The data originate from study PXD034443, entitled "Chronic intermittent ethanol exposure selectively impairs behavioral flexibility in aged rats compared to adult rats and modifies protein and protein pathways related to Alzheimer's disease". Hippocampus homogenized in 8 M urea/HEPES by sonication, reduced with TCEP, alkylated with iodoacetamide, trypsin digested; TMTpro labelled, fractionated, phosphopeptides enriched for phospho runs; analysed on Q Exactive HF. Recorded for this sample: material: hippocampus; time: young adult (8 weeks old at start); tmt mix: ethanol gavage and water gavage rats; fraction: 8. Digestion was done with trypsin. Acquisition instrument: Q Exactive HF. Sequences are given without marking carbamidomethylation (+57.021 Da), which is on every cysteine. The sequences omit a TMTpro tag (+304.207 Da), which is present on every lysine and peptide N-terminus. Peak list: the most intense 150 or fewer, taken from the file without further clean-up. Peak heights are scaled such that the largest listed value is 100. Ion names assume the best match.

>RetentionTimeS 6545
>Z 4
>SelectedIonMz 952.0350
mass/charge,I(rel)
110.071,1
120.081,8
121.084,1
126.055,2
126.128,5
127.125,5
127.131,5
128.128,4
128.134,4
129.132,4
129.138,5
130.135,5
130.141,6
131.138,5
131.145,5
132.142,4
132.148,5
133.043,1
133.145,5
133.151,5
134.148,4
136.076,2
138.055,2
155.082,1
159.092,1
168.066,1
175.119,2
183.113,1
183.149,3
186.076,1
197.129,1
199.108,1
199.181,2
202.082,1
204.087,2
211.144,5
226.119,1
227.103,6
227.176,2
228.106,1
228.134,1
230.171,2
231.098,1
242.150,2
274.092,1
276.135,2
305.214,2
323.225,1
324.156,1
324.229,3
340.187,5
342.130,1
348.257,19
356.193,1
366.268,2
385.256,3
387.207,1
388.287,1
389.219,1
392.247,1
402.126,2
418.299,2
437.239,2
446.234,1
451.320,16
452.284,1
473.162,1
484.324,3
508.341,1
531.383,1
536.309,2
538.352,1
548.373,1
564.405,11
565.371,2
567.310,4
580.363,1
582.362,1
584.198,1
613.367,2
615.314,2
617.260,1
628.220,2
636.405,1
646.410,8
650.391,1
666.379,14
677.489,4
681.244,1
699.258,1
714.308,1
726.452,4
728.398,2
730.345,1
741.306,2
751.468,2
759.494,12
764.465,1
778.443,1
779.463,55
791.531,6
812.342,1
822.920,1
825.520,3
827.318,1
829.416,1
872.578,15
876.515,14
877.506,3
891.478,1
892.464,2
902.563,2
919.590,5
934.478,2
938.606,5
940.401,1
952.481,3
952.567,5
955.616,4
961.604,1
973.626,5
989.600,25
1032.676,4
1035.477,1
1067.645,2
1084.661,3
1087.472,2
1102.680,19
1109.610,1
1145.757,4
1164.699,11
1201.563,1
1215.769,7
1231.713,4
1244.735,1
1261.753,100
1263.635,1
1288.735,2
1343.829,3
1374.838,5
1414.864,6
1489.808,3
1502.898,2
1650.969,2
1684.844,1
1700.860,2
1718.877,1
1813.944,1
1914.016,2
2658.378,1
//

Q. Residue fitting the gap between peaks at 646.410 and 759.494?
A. That is a gap of 113.084, so it matches leucine or isoleucine (L/I) (residue mass 113.084).

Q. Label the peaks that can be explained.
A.
* 126.13 = reporter ion
* 127.13 = reporter ion
* 127.13 = reporter ion
* 128.13 = reporter ion
* 128.13 = reporter ion
* 129.13 = reporter ion
* 129.14 = reporter ion
* 130.14 = reporter ion
* 130.14 = reporter ion
* 131.14 = reporter ion
* 131.15 = reporter ion
* 132.14 = reporter ion
* 132.15 = reporter ion
* 133.04 = imm C(cam)
* 133.15 = reporter ion
* 133.15 = reporter ion
* 134.15 = reporter ion
* 228.13 = int GGI
* 305.21 = intact tag
* 356.19 = int LQN
* 387.21 = int CLI
* 418.30 = b1
* 451.32 = y1
* 531.38 = b2
* 564.41 = y2
* 646.41 = b3
* 677.49 = y3
* 759.49 = b4
* 791.53 = y4
* 872.58 = b5
* 902.56 = y5-NH3
* 919.59 = y5
* 955.62 = b6-H2O
* 973.63 = b6
* 1032.68 = y6
* 1084.66 = b7-H2O
* 1145.76 = y7
* 1231.71 = b8
* 1288.74 = b9
* 1489.81 = b11
* 1700.86 = b14-H2O
* 1718.88 = b14
* 1813.94 = b15-H2O
* 1914.02 = b16-NH3

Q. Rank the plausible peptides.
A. LLDIITEEGNSDGGIVVEDCLILLQNLLK
Confidence in the match: high, 99%

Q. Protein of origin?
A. General vesicular transport factor p115 (Uso1, P41542), residues 213 to 241.

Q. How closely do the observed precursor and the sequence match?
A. Taking 952.0346 as the calculated m/z, the error equals +0.5 ppm.

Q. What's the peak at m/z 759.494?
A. m/z 759.494 is assigned as b4, that is, the first 4 residues (LLDI), charge 1+.